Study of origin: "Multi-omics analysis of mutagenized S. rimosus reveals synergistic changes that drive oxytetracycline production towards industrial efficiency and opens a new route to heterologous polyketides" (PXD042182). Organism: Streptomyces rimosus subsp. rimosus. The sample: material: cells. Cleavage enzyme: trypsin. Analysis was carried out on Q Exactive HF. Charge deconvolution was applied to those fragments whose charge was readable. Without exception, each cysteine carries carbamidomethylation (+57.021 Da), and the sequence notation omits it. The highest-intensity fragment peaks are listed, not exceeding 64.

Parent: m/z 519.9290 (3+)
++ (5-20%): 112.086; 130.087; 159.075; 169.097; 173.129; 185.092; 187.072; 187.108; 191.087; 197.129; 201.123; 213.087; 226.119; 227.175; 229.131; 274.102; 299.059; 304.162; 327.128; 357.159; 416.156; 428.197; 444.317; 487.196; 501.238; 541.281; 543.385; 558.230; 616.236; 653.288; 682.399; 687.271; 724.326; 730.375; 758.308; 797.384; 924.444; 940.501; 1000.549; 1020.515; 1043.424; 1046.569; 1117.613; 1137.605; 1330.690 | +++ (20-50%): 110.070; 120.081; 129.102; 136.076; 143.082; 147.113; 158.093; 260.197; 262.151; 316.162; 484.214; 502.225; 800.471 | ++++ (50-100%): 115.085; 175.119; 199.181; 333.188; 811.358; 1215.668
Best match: AAYDHAEPCVAIIK
Confidence in the match: 99%
Modifications: only the fixed ones; Theoretical neutral mass: 1556.7657 Da; Precursor mass error: -0.3 ppm; Explained intensity: 29%; From protein: Bifunctional purine biosynthesis protein PurH (purH, A0ABY3Z526); Observed mass: 1556.765 Da; Stretches of unproven order: Y3-D4, A6-E7, P8-C9, A11-I12
Fragment annotation: 110.070 imm H, 115.085 a2, 129.102 y1-H2O, 130.087 y1-NH3, 136.076 imm Y, 143.082 b2, 147.113 y1, 260.197 y2, 357.159 internal-PCV, 416.156 internal-YDH, 428.197 internal-PCVA, 444.317 y4, 487.196 internal-AYDH, 541.281 internal-PCVAI, 543.385 y5, 558.230 b5, 758.308 b7, 800.471 y7, 1000.549 y9, 1137.605 y10